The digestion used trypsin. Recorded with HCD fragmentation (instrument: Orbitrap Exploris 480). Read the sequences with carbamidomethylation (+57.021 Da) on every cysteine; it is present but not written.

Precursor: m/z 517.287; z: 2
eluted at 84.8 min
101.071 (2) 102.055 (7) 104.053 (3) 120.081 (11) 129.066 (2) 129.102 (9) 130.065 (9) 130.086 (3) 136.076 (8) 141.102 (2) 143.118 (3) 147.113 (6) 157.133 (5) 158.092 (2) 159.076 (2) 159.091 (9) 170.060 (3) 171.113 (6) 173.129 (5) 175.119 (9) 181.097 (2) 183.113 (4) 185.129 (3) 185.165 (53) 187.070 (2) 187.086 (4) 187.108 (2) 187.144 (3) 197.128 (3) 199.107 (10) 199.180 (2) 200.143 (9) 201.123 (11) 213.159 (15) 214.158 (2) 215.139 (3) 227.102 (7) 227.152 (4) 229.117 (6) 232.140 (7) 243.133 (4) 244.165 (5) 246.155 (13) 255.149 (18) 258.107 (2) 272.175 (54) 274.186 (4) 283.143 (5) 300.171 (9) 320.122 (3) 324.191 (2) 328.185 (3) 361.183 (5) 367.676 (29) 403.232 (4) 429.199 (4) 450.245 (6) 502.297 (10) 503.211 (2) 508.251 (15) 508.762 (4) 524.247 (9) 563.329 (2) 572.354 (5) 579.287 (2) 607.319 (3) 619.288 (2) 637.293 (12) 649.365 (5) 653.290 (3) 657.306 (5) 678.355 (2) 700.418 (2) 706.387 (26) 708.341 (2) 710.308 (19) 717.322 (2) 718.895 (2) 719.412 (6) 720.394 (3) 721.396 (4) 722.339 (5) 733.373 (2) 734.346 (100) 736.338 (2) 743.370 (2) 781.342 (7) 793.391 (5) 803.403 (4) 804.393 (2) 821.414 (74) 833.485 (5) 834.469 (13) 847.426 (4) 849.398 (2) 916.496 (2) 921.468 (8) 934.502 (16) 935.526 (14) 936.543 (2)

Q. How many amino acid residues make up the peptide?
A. It contains 9 residues.

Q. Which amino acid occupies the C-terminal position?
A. Valine, written V.

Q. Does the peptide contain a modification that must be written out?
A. No modification to report.

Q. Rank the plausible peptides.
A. VLDGFVERV
Certainty: 99%

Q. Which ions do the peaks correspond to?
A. 102.055: imm E, 120.081: imm F, 185.165: a2, 213.159: b2, 274.186: y2, 320.122: int. DGF, 328.185: b3, 403.232: y3, 502.297: y4, 649.365: y5, 706.387: y6, 803.403: y7-H2O, 804.393: y7-NH3, 821.414: y7, 934.502: y8
Probably mixed in: EVLEADLAGEYDAR, charge 3, m/z 517.58; its peaks: 175.119: y1, 229.117: b2, 246.155: y2, 361.183: y3, 524.247: y4, 653.290: y5, 657.306: b6, 710.308: y6, 781.342: y7